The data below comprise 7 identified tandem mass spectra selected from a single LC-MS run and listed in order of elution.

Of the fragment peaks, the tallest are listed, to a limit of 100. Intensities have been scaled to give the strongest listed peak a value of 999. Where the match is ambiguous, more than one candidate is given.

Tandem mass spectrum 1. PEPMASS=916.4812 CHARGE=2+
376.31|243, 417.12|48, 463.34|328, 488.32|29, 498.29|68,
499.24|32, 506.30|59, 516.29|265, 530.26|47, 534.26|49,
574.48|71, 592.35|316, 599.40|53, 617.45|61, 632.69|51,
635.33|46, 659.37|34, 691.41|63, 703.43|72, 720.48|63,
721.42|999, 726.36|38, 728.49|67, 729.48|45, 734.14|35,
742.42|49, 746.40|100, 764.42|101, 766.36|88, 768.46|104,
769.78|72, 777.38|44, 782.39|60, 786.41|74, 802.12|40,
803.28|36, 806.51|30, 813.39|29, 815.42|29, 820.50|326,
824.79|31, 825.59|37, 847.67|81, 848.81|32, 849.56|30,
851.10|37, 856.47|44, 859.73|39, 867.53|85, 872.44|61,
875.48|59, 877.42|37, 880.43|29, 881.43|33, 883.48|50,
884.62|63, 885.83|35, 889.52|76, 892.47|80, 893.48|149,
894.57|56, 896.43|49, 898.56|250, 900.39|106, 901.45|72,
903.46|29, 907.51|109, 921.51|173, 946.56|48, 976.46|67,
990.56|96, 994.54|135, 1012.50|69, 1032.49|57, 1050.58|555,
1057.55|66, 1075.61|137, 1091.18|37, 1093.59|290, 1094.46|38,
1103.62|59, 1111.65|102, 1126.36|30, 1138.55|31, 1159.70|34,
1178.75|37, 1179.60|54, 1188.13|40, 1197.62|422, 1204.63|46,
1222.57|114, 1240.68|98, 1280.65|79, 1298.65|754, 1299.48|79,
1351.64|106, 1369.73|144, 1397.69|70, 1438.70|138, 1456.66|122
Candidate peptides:
1. LFSSVTFETVEESK[TMT6plex] - 99%
Error: +1.3 ppm; Intensity explained: 66%; Bonds covered: 10 of 13
Annotated peaks:
y1 376.31
y2 463.34
y3 592.35
y4 721.42
y5 820.50
y6 921.51
y7 1050.58
y8 1197.62
y9 1298.65
y10 1397.69
b5 534.26
b6 635.33
b7 782.39
b9 1012.50
b10 1111.65
b11 1240.68
b12 1369.73
b13 1456.66
y4-H2O 703.43
y7-H2O 1032.49
y8-H2O 1179.60
y9-H2O 1280.65
b5-H2O 516.29
b6-H2O 617.45
b7-H2O 764.42
b8-H2O 893.48
b9-H2O 994.54
b10-H2O 1093.59
b11-H2O 1222.57
b12-H2O 1351.64
b13-H2O 1438.70
a5 506.30
a8 883.48
parent-H2O²⁺ 907.51
b8-H2O iso1 894.57
b10-H2O iso1 1094.46
y9 iso1 1299.48

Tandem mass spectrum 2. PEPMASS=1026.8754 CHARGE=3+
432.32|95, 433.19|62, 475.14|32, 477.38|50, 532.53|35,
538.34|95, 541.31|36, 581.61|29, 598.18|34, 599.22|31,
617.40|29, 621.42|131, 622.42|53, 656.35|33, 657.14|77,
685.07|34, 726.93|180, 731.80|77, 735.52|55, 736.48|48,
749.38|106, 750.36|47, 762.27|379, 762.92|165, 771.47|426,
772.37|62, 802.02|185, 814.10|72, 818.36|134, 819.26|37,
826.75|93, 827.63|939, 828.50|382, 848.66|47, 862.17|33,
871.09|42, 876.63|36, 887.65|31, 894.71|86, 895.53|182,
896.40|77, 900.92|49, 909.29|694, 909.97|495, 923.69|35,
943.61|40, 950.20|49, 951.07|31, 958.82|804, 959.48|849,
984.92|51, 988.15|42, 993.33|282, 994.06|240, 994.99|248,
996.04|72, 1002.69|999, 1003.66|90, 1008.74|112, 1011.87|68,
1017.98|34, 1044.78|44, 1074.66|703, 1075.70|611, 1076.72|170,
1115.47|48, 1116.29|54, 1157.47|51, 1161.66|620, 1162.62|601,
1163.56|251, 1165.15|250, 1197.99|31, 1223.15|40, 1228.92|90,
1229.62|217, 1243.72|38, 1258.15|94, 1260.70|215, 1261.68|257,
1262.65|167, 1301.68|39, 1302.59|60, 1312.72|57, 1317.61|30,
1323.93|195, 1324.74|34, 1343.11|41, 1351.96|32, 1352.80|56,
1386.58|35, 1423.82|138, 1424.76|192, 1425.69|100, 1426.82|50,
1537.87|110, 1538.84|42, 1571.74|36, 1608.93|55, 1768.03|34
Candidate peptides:
1. [TMT6plex]-SDPSGHLTGMVGTALYVSPEVQGSTK[TMT6plex] at M+2 - 95%
Intensity explained: 34%; Bonds covered: 12 of 25
Annotated peaks:
y2 477.38
y4 621.42
y5 749.38
y6 848.66
y8 1074.66
y9 1161.66
y10 1260.70
y11 1423.82
b2 432.32
b7 923.69
b9²⁺ 541.31
b13²⁺ 735.52
b15²⁺ 827.63
b16²⁺ 909.29
b17²⁺ 958.82
b22²⁺ 1228.92
y10-NH3 1243.72
b15-H2O²⁺ 818.36
b18-H2O²⁺ 993.33
a7 895.53
y4 iso1 622.42
y5 iso1 750.36

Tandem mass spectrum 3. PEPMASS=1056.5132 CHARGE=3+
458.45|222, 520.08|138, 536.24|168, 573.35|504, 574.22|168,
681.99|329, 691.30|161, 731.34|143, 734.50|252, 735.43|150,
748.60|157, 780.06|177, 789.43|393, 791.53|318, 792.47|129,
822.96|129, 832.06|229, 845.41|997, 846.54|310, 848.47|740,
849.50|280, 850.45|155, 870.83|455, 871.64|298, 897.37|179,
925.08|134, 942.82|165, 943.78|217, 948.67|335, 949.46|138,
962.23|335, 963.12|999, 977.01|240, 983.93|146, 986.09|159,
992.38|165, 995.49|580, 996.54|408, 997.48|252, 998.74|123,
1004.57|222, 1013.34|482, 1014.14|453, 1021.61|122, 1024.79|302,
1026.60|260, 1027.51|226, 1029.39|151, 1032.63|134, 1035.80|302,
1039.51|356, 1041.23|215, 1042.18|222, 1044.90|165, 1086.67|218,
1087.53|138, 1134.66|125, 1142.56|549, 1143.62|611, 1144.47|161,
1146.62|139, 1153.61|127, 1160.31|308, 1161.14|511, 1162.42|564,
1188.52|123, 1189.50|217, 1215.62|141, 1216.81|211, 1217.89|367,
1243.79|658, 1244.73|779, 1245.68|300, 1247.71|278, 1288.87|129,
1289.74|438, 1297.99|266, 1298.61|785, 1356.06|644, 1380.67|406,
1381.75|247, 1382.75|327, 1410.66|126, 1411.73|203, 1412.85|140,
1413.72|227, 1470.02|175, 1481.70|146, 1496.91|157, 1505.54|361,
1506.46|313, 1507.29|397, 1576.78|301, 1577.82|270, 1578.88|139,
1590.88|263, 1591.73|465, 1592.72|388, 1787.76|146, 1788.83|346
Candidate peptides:
1. [TMT6plex]-LDDTGNPIC[Carbamidomethyl]SC[Carbamidomethyl]QPVHTFFGGPTC[Carbamidomethyl]K[TMT6plex] at M+1 - 90%
2. [TMT6plex]-LDDTGNPIC[Carbamidomethyl]SC[Carbamidomethyl]Q[Deamidated]PVHTFFGGPTC[Carbamidomethyl]K[TMT6plex] - 5%
Deamidation and a 13C precursor both add about 1 Da.
Intensity explained: 31%; Bonds covered: 14 of 23
Annotated peaks for the first candidate:
y2 536.24
y4 734.50
y5 791.53
y6 848.47
y7 995.49
y8 1142.56
y9 1243.79
y10 1380.67
y12 1576.78
y20³⁺ 832.06
b3 573.35
b5 731.34
b6 845.41
b9 1215.62
b16²⁺ 1013.34
b17²⁺ 1086.67
b18²⁺ 1160.31
b19²⁺ 1188.52
y12-H2O²⁺ 780.06
b3 iso1 574.22
y4 iso1 735.43
y5 iso1 792.47
b6 iso1 846.54
y6 iso1 849.50
y7 iso1 996.54
y10 iso1 1381.75
y12 iso1 1577.82

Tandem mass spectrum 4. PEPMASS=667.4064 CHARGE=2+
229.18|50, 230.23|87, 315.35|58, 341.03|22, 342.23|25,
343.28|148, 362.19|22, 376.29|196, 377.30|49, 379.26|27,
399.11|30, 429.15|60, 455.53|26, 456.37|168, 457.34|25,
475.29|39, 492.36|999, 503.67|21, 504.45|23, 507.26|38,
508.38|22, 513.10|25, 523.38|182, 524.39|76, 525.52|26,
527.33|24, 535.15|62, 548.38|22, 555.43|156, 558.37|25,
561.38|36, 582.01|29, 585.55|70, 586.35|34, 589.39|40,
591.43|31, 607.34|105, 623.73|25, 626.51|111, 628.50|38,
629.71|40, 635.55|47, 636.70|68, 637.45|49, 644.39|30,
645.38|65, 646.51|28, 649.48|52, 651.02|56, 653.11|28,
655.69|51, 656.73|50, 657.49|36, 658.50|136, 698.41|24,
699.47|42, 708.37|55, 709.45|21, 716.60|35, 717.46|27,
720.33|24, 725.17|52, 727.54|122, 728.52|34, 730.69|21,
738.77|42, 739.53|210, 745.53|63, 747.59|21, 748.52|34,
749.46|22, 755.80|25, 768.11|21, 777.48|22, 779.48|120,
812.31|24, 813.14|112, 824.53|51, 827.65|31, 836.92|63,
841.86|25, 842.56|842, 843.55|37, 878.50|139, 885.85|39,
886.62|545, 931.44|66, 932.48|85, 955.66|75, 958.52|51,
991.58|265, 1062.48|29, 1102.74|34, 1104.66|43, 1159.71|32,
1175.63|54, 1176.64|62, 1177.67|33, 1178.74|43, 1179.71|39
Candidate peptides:
1. [TMT6plex]-ILVATN[Deamidated]LFGR - 99%
Error: +1.1 ppm; Intensity explained: 48%; Bonds covered: 9 of 9
Annotated peaks:
y3 379.26
y4 492.36
y5 607.34
y6 708.37
y7 779.48
y8 878.50
y9 991.58
b1 343.28
b2 456.37
b3 555.43
b4 626.51
b5 727.54
b6 842.56
b7 955.66
b8 1102.74
b9 1159.71
y3-NH3 362.19
y4-NH3 475.29
b6-H2O 824.53
a1 315.35
parent-H2O²⁺ 658.50
b2 iso1 457.34
b5 iso1 728.52
b6 iso1 843.55

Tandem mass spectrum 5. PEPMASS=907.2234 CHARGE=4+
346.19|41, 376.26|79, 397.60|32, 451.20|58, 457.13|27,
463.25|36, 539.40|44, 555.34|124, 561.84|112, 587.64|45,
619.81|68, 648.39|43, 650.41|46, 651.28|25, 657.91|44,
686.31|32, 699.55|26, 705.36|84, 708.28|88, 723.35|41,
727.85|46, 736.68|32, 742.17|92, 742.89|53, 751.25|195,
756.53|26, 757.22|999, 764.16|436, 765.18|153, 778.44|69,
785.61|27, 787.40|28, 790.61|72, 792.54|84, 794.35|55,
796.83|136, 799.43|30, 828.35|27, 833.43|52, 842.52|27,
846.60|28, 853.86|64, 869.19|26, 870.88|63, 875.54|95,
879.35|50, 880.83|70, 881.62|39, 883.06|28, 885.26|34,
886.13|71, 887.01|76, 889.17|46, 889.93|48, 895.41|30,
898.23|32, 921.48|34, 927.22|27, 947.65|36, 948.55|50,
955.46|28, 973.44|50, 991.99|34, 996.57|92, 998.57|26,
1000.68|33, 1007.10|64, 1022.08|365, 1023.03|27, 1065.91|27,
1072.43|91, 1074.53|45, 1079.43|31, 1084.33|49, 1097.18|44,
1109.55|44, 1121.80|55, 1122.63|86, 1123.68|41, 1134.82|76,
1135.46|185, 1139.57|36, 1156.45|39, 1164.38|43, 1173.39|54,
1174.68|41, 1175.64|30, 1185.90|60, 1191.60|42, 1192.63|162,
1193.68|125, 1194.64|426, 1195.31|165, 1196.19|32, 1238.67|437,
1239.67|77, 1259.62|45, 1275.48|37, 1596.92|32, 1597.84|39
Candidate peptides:
1. [TMT6plex]-PVEPAASDLEPFTPTDQSVTPEAIAQGGQSK[TMT6plex] - 99%
Error: +2.2 ppm; Intensity explained: 28%; Bonds covered: 13 of 30
Annotated peaks:
y1 376.26
y2 463.25
y4 648.39
y5 705.36
y6 833.43
y12²⁺ 708.28
y18²⁺ 1022.08
y19²⁺ 1072.43
y21²⁺ 1194.64
b3 555.34
b5 723.35
b8 996.57
b9 1109.55
b10 1238.67
b12²⁺ 742.17
b13²⁺ or y14-H2O²⁺ 792.54
b10 iso1 1239.67

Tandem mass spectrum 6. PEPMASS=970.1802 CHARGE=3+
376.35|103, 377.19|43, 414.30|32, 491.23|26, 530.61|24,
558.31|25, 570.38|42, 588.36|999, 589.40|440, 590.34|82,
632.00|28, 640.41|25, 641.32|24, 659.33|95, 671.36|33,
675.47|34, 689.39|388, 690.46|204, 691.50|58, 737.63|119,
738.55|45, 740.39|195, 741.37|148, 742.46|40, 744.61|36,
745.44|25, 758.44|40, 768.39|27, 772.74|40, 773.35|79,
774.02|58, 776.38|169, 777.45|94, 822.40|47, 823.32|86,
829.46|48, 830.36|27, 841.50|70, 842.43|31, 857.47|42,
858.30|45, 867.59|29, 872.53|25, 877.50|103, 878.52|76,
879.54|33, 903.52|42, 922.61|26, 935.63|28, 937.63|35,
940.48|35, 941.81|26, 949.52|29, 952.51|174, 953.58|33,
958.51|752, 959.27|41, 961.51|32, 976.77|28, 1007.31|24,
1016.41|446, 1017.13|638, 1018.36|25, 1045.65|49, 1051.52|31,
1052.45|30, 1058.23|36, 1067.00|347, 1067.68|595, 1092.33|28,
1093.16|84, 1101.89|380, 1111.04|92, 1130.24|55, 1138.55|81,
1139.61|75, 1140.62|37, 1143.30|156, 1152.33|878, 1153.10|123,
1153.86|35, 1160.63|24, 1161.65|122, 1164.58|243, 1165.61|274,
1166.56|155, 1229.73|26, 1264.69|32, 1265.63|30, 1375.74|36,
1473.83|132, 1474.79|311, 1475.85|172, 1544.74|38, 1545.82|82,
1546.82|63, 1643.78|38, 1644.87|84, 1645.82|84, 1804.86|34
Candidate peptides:
1. [TMT6plex]-AISSSSC[Carbamidomethyl]ELPLVAVC[Carbamidomethyl]QVTSTPDK[TMT6plex] at M+1 - 99%
Intensity explained: 37%; Bonds covered: 12 of 22
Annotated peaks:
y1 376.35
y2 491.23
y4 689.39
y5 776.38
y6 877.50
y9 1264.69
y14²⁺ 872.53
b2 414.30
b5 675.47
b8 1051.52
b9 1164.58
b12 1473.83
b12²⁺ 737.63
b13 1544.74
b14²⁺ 822.40
b17²⁺ 1016.41
b18²⁺ 1067.00
y4-H2O 671.36
y7-H2O 958.51
y3 or b4 588.36
y4 iso1 690.46
y5 iso1 777.45
y9 iso1 1265.63

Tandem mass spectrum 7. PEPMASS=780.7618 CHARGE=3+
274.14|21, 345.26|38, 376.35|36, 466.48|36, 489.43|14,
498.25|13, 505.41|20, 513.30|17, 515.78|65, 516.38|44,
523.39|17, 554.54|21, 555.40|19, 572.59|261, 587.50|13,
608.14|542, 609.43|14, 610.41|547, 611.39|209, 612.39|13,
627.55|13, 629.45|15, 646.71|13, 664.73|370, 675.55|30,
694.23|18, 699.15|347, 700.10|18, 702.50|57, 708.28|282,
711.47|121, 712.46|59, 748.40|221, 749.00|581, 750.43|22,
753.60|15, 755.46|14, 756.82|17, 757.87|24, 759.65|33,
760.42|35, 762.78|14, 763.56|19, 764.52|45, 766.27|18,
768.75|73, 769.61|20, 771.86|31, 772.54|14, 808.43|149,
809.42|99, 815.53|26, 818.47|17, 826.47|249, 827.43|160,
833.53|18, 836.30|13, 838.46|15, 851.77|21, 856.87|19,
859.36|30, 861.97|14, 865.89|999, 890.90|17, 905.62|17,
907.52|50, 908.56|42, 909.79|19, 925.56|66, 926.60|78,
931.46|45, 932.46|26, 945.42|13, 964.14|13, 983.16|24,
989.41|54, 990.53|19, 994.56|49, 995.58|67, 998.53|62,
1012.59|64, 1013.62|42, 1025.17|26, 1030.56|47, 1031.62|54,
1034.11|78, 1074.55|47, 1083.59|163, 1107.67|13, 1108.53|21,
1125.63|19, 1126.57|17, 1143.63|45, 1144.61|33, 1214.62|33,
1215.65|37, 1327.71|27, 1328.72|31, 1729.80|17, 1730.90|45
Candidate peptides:
1. [TMT6plex]-TEDGEGIVIALSVDTPPAAVR at M+1 - 99%
Intensity explained: 65%; Bonds covered: 11 of 20
Annotated peaks:
y2 274.14
y3 345.26
y6 610.41
y7 711.47
y8 826.47
y9 925.56
b7 931.46
b8 1030.56
b9 1143.63
b9²⁺ 572.59
b10 1214.62
b10²⁺ 608.14
b11 1327.71
b11²⁺ 664.73
b12²⁺ 708.28
b15²⁺ 865.89
y8-H2O 808.43
y9-H2O 907.52
y10-H2O 994.56
y10-NH3 995.58
b12-H2O²⁺ 699.15
b13-H2O²⁺ 748.40
y6 iso1 611.39
y7 iso1 712.46
y8 iso1 827.43
b7 iso1 932.46
b9 iso1 1144.61

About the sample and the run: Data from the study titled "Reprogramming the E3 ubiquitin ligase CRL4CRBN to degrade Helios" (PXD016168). The sample was sourced from Homo sapiens. Protein digestion was performed with trypsin. Instrument: Orbitrap Fusion Lumos, CID. Fragments were measured at unit resolution, so match them within 0.5 m/z.